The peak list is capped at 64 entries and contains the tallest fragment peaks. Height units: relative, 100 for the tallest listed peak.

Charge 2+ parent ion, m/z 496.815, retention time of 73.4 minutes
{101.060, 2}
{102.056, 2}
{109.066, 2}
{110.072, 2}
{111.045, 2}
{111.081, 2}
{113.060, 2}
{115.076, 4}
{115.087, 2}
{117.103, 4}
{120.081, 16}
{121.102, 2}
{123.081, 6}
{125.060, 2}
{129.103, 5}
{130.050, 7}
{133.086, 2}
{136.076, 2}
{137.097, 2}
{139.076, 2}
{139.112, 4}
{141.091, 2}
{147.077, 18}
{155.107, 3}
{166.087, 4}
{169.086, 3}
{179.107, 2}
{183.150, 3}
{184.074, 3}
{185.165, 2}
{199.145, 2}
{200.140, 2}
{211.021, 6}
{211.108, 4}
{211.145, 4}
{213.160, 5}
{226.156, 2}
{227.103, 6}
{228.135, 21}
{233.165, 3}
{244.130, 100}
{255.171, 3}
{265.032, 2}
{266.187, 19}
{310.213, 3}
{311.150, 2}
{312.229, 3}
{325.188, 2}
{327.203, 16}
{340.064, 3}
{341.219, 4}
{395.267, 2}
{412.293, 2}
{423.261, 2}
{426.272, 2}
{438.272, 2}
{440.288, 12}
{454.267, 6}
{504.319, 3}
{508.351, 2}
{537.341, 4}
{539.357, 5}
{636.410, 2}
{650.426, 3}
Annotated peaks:
mz,ion
147.077,y1
244.130,y2
454.267,y4
228.135,b2
327.203,b3
440.288,b4
539.357,b5
636.410,b6
130.050,y1-NH3
227.103,y2-NH3
211.108,b2-NH3
423.261,b4-NH3
200.140,a2
412.293,a4
183.150,int. PL-CO
185.165,int. VL-CO
211.145,int. PL
213.160,int. VL
310.213,int. LVP
312.229,int. VLV
341.219,int. QVL
Peptide: VQVLVPLPQ
Est. probability: 99%
Modifications: none | Share of listed intensity explained: 61% | Source protein: Endophilin-A2 (Sh3gl1, Q62419) | Position in protein: 360-368 | Taxon: Mus musculus | Residues the ladder does not order: V1-Q2

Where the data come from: The sample is from Mus musculus. Sample conditions: material: brain; strain: C57BL/KS; genotype: Lepr db/+; health: lean control; time: age 15 weeks. Keep in mind that nobody digested this sample with a protease before measuring it. The data were collected using HCD fragmentation.